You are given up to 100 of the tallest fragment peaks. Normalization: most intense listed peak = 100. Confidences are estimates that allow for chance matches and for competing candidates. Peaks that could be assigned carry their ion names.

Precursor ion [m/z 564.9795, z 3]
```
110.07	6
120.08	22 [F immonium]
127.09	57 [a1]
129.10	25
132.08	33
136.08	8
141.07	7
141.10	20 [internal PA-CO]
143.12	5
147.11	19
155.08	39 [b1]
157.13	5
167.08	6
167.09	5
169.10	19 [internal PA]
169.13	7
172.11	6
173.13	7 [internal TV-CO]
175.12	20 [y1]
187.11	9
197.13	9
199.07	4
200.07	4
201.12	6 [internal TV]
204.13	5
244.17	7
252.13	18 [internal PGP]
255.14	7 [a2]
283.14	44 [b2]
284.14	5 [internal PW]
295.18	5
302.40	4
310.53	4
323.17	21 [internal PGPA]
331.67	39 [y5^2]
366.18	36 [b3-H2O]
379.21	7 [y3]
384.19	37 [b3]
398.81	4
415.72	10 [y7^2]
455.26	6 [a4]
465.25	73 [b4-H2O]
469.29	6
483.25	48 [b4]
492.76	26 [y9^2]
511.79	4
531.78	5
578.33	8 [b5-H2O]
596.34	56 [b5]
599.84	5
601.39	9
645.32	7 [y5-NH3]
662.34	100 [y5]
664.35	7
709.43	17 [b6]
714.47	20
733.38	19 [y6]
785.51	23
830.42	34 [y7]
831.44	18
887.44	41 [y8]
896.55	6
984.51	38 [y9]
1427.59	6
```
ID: [+57.0215]-PQTVILPGPAPWGFR
Reliability: good, 85%
Next best: something unlisted, speculative, 15%
PTMs: carbamidomethylation on the N-terminus
Formula: C81H121N21O19
Calculated mass: 1691.9148 Da
Explained intensity: 75%
Protein: PDZ and LIM domain protein 3 (PDLIM3, Q53GG5)
Residues: 2-16
Protein's organism: Homo sapiens
Neutral mass: 1691.917 Da
Order not fixed by the main ion series: P11-W12, G13-F14

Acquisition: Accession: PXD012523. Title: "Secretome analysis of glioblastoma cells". The sample is from Homo sapiens. Sample conditions: strain: LN308 glioblastoma cell line; material: conditioned medium (secretome); medium: serum-free DMEM; extract: ethanol-precipitated proteins, tryptic digest. Enzymatic digestion was performed using trypsin. Fragmentation: HCD; instrument: Q Exactive.